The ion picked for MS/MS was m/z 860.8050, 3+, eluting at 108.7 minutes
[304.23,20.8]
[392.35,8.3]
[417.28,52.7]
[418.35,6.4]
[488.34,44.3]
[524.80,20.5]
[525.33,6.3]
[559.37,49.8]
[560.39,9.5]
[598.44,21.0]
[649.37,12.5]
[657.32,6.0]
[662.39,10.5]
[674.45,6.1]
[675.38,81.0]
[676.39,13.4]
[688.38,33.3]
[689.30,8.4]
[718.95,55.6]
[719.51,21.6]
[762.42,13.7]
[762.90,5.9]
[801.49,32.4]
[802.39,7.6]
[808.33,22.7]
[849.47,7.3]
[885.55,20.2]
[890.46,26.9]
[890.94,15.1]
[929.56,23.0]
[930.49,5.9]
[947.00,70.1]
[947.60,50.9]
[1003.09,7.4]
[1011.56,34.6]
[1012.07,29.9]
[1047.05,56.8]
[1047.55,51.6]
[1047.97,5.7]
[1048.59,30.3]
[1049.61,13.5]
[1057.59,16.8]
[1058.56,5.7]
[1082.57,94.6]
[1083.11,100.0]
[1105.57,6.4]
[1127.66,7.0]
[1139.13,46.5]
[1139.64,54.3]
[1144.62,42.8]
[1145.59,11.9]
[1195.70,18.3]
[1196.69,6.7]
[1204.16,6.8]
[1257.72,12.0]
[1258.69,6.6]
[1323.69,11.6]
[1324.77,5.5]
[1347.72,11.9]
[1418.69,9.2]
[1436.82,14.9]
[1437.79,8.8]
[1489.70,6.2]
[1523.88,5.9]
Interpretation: [TMTpro]-SSPVPLYFQLSQQLEAAIER, very strong
Modifications: a TMTpro tag on the N-terminus
Elemental formula: C111[13C]7H187N27[15N]2O35
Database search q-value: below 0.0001
Protein match: Transcriptional regulator, GntR family (KY5_6624, A0A291QJ96)
Protein positions: 28-47
Taxon: Streptomyces formicae
Fragment annotation:
304.23: y_2
392.35: b_1
417.28: y_3
418.35: y_3 M+1
488.34: y_4
524.80: b_7++
559.37: y_5
560.39: y_5 M+1
598.44: b_8++
662.39: b_9++
675.38: b_4
676.39: b_4 M+1
688.38: y_6
689.30: y_6 M+1
718.95: b_10++
762.42: b_11++
801.49: y_7
802.39: y_7 M+1
885.55: b_6
890.46: b_13++
929.56: y_8
930.49: y_8 M+1
947.00: b_14++
1011.56: b_15++
1047.05: b_16++
1057.59: y_9
1058.56: y_9 M+1
1082.57: b_17++
1127.66: y_10-NH3
1139.13: b_18++
1144.62: y_10
1145.59: y_10 M+1
1195.70: b_8
1196.69: b_8 M+1
1257.72: y_11
1258.69: y_11 M+1
1323.69: b_9
1324.77: b_9 M+1
1436.82: b_10
1437.79: b_10 M+1
1523.88: b_11

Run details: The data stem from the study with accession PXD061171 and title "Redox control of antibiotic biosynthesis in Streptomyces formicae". Taxonomy: Streptomyces formicae. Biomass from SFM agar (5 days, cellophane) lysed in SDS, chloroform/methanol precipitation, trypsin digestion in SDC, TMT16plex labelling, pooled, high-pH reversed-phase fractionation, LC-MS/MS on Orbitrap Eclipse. Sample conditions: material: whole-cell biomass; medium: SFM agar; time: 5 days growth. Digestion was done with trypsin. These are CID spectra acquired on Orbitrap Eclipse. Fragment tolerance: 0.5 m/z.